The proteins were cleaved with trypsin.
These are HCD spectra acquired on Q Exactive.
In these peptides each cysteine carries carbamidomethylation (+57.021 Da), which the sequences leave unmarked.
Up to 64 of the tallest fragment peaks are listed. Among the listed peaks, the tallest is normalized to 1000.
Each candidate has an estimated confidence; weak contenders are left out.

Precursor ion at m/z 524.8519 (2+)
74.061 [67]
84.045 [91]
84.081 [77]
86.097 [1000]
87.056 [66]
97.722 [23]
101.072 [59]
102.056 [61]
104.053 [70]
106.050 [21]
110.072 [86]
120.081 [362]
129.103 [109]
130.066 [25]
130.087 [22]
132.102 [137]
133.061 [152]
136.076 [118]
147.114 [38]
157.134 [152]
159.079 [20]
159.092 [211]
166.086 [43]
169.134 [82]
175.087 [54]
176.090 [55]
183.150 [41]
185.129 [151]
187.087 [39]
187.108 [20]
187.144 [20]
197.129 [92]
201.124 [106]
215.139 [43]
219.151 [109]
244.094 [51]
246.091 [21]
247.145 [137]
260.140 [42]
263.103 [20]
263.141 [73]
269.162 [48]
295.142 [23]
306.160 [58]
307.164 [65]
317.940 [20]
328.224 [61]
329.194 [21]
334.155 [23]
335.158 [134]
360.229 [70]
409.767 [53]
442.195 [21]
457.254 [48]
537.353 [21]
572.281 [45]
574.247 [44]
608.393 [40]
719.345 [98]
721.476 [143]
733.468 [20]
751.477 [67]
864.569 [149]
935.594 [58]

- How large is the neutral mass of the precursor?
  Applying (m/z − 1.00728) × 2 yields 1047.689 Da.

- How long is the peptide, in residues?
  10 amino acid residues.

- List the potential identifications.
  LALGRPLPVL (confidence 99%)

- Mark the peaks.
  y1 (132.10), y3 (328.22), y8 (864.57), b2 (185.13), b6 (608.39), b7 (721.48), b8++ (409.77), a2 (157.13), imm. L/I (86.10)

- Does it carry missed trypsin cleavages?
  It has none.